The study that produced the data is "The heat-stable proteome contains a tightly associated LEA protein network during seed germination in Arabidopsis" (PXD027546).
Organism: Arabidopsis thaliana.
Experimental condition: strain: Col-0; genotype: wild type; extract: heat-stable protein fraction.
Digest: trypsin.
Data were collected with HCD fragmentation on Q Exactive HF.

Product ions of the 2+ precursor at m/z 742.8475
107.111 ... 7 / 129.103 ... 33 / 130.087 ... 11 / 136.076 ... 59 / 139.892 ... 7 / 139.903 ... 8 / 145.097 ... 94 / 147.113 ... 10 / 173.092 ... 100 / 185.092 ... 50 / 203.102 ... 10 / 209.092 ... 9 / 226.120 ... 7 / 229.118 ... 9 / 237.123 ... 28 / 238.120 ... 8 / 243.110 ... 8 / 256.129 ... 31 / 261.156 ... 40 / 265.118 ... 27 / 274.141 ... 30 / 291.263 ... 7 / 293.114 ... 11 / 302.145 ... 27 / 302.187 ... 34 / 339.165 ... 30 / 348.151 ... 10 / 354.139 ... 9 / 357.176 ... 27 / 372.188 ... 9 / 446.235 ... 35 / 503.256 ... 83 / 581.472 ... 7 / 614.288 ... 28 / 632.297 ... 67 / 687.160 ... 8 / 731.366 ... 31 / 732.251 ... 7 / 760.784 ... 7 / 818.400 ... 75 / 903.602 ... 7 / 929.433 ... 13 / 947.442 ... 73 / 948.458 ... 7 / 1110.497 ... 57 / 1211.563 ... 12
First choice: TATTYESVEGGQNK [very strong]
Precursor mass error: +0.9 ppm
Cleavages seen: 11 of 13
Precursor neutral mass: 1483.680 Da
Order taken from the database: T1-A2, G11-Q12
Assigned peaks: y1 +K at 147.11, y2 +N at 261.16, y4 +GQ at 446.24, y5 +G at 503.26, y6 +E at 632.30, y7 +V at 731.37, y8 +S at 818.40, y9 +E at 947.44, y10 +Y at 1110.50, y11 +T at 1211.56, b2 +TA at 173.09, b3 +T at 274.14, y1-H2O at 129.10, y1-NH3 at 130.09, y3-NH3 at 372.19, y6-H2O at 614.29, y9-H2O at 929.43, b3-H2O at 256.13, b4-H2O at 357.18, a2 at 145.10, internal-TT-H2O at 185.09, internal-TT at 203.10, internal-VE at 229.12, internal-TY-CO at 237.12, internal-QN at 243.11, internal-TY at 265.12, internal-YE at 293.11, Imm-Y at 136.08